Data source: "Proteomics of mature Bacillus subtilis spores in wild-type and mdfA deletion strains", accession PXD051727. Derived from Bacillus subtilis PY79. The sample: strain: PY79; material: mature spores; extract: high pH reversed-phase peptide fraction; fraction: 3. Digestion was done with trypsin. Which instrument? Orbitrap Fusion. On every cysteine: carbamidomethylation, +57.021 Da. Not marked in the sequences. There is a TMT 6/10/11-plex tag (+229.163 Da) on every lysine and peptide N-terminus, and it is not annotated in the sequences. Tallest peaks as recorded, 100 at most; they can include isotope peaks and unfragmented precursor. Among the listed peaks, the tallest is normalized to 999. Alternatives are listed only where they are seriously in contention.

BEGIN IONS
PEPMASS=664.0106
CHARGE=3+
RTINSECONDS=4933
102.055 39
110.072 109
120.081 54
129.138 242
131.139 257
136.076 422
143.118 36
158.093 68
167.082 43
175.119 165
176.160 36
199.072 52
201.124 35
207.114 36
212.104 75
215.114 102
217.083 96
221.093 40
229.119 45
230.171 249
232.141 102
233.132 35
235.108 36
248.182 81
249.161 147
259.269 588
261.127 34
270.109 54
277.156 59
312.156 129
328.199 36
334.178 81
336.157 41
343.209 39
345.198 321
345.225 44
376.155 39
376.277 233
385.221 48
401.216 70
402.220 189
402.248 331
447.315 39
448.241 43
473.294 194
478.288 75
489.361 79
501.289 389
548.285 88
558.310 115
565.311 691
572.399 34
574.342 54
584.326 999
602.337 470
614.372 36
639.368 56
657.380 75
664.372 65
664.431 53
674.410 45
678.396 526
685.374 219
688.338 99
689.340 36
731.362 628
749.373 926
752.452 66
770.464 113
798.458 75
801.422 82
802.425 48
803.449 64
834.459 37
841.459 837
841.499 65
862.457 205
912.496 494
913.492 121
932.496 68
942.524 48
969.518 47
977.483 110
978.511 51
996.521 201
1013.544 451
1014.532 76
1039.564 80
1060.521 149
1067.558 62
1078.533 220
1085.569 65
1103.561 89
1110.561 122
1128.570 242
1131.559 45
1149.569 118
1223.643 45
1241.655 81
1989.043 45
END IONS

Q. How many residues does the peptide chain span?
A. Residue count: 16.

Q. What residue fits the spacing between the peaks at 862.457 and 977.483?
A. The spacing of 115.026 matches aspartate (D), whose residue mass is 115.027.

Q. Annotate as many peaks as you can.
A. reporter ion (129.14); reporter ion (131.14); Y immonium (136.08); y1-NH3 (158.09); y1 (175.12); DT-H2O internal (199.07); VT internal (201.12); AY-CO internal (207.11); y2-NH3 (215.11); DT internal (217.08); YG internal (221.09); LD internal (229.12); intact tag (230.17); y2 (232.14); M[+15.9949]L-CO internal (233.13); AY internal (235.11); YI-CO internal (249.16); M[+15.9949]L internal (261.13); YI internal (277.16); y3-NH3 (328.20); IYG internal (334.18); TAY internal (336.16); b1 (345.20); y3 (345.23); M[+15.9949]LD internal (376.16); y4-NH3 (385.22); b2 (402.22); y4 (402.25); y8-NH3^2 (448.24); a3 (473.29); b3 (501.29); y5-NH3 (548.29); y5 (565.31); a4 (574.34); b4-H2O (584.33); b4 (602.34); y6 (678.40); b5-CH4SO (685.37); b5-H2O (731.36); b5 (749.37); b6-CH4SO (798.46); a6 (834.46); y7 (841.46); b6 (862.46); y8 (912.50); y8+i (913.49); b7 (977.48); y9-NH3 (996.52); y9 (1013.54); b8-CH4SO (1014.53); b8-H2O (1060.52); b8 (1078.53); b9-CH4SO (1085.57); y10-H2O (1110.56); y10 (1128.57); b9-H2O (1131.56); b9 (1149.57); y11-H2O (1223.64); y11 (1241.66)

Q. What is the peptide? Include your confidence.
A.
1) N[+0.9840]GVTM[+15.9949]LDTAYIYGIGR, probability 0.99